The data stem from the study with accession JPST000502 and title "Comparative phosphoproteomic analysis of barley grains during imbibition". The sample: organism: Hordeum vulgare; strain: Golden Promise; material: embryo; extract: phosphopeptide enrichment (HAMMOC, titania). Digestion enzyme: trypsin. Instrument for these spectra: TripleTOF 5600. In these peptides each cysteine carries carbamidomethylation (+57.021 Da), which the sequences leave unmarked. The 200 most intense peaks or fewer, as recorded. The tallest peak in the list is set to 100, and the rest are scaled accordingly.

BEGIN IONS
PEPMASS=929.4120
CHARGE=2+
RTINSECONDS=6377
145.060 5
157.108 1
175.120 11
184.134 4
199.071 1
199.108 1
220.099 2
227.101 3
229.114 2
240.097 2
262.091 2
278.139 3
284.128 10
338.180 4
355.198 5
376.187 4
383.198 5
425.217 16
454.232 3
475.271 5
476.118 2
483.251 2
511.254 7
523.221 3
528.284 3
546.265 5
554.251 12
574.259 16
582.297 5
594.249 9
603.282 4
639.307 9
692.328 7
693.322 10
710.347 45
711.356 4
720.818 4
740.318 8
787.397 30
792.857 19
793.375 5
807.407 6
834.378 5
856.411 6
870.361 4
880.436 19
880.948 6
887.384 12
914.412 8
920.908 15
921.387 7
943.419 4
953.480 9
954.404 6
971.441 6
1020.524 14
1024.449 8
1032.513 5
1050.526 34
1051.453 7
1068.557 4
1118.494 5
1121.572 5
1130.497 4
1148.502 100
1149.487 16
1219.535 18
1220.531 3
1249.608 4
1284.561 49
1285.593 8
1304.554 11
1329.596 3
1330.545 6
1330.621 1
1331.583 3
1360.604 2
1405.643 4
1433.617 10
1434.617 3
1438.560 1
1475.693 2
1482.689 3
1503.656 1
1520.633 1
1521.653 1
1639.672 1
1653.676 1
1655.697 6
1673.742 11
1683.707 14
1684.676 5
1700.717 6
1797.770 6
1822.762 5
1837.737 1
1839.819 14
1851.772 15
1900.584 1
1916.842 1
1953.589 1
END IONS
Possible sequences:
* SGESGRPYHFGEESYR (99%)
Formula: C80H112N24O28; Precursor mass error: +0.9 ppm; Share of listed intensity explained: 31%; Residues whose order the peaks leave open: S1-G2, S4-R6, G11-E12
Ions assigned:
175.120: y1
338.180: y2
425.217: y3
554.251: y4
740.318: y6
887.384: y7
1024.449: y8
594.249: y9++
1284.561: y10
792.857: y13++
145.060: b2
574.259: b6
834.378: b8
971.441: b9
1118.494: b10
1304.554: b12
1433.617: b13
1520.633: b14
1683.707: b15
157.108: y1-H2O
870.361: y7-NH3
954.404: b9-NH3
546.265: a6
1655.697: a15
920.908: precursor-NH3++
1434.617: b13 13C